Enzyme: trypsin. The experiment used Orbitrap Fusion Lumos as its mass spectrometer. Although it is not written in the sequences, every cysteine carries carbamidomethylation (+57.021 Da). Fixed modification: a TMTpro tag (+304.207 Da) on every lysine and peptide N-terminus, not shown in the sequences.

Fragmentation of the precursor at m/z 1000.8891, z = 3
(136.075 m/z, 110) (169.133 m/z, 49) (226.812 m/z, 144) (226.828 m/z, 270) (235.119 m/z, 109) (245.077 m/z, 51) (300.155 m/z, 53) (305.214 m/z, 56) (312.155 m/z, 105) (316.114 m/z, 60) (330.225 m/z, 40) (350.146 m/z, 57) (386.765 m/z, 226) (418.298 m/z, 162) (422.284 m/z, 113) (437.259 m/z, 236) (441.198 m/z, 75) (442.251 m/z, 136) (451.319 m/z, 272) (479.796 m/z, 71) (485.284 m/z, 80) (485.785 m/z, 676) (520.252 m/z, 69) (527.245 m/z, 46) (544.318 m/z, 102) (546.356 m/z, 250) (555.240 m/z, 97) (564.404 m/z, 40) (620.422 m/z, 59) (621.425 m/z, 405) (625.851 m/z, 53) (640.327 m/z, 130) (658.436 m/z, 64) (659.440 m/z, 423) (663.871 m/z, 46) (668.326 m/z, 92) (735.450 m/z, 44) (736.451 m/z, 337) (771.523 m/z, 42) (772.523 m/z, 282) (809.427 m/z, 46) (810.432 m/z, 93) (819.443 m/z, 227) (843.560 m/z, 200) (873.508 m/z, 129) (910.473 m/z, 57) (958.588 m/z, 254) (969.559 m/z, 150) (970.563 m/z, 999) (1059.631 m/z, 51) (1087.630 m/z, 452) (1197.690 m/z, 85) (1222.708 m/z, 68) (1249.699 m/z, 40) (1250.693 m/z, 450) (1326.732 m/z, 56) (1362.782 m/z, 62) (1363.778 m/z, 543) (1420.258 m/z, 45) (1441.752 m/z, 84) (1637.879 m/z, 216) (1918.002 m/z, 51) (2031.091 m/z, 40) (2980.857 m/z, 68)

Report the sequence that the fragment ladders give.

Precursor at m/z 1000.8891 and 3+, hence neutral mass 2999.645 Da.

In the y series, reading runs from the C-terminus and begins at water plus a proton (19.018):
y1 451.319: +432.301 = K(+304.21)
y2 564.404: +113.085 = L/I
y3 621.425: +57.021 = G
y4 736.451: +115.026 = D
y5 873.508: +137.057 = H
y6 970.563: +97.055 = P
y 1197.690: +227.127 = a gap (could be A + R, or L/I + N, or Q + V, in either order)
y 1326.732: +129.042 = E
y 1441.752: +115.020 = D
y 1637.879: +196.127 = a gap (could be P + V, in either order)
The last y ion falls 1362.77 short of MH+, which corresponds to a gap of unknown composition

Reading the b ions from the N-terminus, with a proton (1.007) as the start:
b1 418.298: +417.291 = L/I with the terminal +304.21
b2 546.356: +128.058 = Q
b3 659.440: +113.084 = L/I
b4 772.523: +113.083 = L/I
b5 843.560: +71.037 = A
b6 958.588: +115.028 = D
b7 1087.630: +129.042 = E
b8 1250.693: +163.063 = Y
b9 1363.778: +113.085 = L/I
b 1918.002: +554.224 = a gap of unknown composition
b 2031.091: +113.089 = L/I

Between the cleavages of b 1918.002 and y 1197.690, by the precursor mass: 114.03 = perhaps N, or G + G

These steps get as far as LQLLADEYL[196.127]DE[114.03]LPHDGLK, leaving the gaps open. Read L as L or I.

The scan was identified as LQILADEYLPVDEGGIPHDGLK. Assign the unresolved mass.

196.127: PV, 196.121 by calculation
114.03: GG, 114.043 by calculation
Calculated mass 2999.646 Da; observed 2999.645 Da.

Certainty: near certain, 99%
Peak labels: immonium Y 136.075, int(PH) 235.119, int(DE) 245.077, int(LAD) 300.155, whole tag 305.214, int(PVD) 312.155, int(ADE) 316.114, int(PHD) 350.146, b1+ 418.298, y5++ 437.259, int(PVDE) 441.198, y1+ 451.319, y6++ 485.785, int(PHDGL) 520.252, b2+ 546.356, int(PVDEGG) 555.240, y2+ 564.404, y3+ 621.425, b3+ 659.440, y10++ 663.871, y4+ 736.451, b4+ 772.523, y13-H2O++ 810.432, y13++ 819.443, b5+ 843.560, y5+ 873.508, b6+ 958.588, y6+ 970.563, a7+ 1059.631, b7+ 1087.630, y9+ 1197.690, b8+ 1250.693, y10+ 1326.732, b9+ 1363.778, y11+ 1441.752, y13+ 1637.879, b15+ 1918.002, b16+ 2031.091